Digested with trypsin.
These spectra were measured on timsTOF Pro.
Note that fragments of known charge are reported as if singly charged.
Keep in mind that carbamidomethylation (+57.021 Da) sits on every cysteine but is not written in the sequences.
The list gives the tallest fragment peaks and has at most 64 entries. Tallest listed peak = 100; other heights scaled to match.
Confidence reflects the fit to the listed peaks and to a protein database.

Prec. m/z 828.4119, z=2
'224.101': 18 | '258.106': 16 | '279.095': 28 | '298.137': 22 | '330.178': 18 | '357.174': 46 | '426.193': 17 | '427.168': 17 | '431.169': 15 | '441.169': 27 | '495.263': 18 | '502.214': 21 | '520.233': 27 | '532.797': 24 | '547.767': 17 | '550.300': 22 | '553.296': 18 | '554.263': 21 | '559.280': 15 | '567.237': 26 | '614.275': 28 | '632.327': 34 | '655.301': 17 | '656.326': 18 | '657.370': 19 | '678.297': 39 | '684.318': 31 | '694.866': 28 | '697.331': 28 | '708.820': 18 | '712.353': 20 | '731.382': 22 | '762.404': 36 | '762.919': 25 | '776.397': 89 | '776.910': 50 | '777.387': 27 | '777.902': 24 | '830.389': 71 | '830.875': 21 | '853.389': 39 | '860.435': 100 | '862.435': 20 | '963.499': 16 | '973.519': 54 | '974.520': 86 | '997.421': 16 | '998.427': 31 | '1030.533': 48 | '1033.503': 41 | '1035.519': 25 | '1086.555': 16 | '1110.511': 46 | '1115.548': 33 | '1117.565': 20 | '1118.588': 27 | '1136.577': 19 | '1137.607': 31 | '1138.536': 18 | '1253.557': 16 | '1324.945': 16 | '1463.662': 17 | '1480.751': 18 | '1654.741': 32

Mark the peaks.
y5 = 632.327, y6 +V = 731.382, y7 +E = 860.435, y8 +L = 973.519, y9 +Y = 1136.577, b3 +LEN = 357.174, b4 +Y = 520.233, b9 = 1138.536, y9-H2O = 1118.588

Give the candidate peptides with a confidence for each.
LENYYLEVNELEK
Confidence in the match: 0.99
Other candidates: -

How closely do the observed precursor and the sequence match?
Computed m/z 828.4118, giving +0.1 ppm error.